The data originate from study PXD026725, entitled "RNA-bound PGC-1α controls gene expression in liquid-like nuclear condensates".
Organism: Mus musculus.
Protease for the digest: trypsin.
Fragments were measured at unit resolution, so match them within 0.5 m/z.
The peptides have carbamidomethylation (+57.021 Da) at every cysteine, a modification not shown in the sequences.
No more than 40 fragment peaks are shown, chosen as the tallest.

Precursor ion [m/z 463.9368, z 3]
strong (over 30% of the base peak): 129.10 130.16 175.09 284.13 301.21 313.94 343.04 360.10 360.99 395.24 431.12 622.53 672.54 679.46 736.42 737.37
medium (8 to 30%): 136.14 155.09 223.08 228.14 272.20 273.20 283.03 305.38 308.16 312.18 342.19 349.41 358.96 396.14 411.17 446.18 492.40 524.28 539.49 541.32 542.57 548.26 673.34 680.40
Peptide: GKKLNIGGGGLGYR - 99%
Mods: none; Formula: C61H104N20O17; Monoisotopic mass: 1388.7888 Da; Precursor mass error: -0.2 ppm; Share of listed intensity explained: 35%; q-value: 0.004; Protein match: ATP-dependent RNA helicase DDX42 (Ddx42, Q810A7); Position in protein: 648-661; Species: Mus musculus; Neutral mass: 1388.789 Da
Ion assignments:
mz,ion
175.09,y(1)
395.24,y(3)
622.53,y(6)
679.46,y(7)
736.42,y(8)
541.32,b(5)
548.26,y(5)-NH3
524.28,b(5)-NH3
136.14,imm. Y
396.14,y(3) M+1
680.40,y(7) M+1
737.37,y(8) M+1